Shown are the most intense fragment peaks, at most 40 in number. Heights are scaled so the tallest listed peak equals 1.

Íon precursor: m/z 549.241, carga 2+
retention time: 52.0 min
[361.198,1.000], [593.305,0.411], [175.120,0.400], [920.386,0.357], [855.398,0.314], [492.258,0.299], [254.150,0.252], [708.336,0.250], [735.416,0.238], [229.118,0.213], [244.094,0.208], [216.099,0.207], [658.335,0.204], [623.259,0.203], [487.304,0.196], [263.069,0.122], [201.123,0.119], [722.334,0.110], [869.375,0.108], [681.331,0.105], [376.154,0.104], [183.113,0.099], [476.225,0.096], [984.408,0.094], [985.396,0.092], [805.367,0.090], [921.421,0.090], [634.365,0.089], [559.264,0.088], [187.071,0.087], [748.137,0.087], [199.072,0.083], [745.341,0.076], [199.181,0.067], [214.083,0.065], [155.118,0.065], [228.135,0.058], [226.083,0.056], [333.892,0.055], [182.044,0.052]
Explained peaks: 175.120 is y1 +R, 361.198 is y2 +W, 476.225 is y3 +D, 623.259 is y4 +M[+15.9949], 722.334 is y5 +V, 869.375 is y6 +M[+15.9949], 229.118 is b2 +ID, 376.154 is b3 +M[+15.9949], 559.264 is y4-CH4SO, 658.335 is y5-CH4SO, 805.367 is y6-CH4SO, 201.123 is a2
Peptide: IDM[+15.9949]VM[+15.9949]DWR
How sure: confident
Competing matches: n/a
Elemental formula: C46H72N12O15S2 | Calculated monoisotopic mass: 1096.4682 Da | Share of listed intensity explained: 40%

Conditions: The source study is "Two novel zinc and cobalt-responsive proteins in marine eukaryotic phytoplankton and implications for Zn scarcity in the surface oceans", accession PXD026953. Conditions of this sample: organism: Thalassiosira pseudonana; strain: CCMP1335; material: whole cells; treatment: cobalt added (no zinc); time: log phase; medium: EDTA-buffered trace metal seawater medium. The peptides result from digestion with trypsin. Mass spectrometer used: Q Exactive.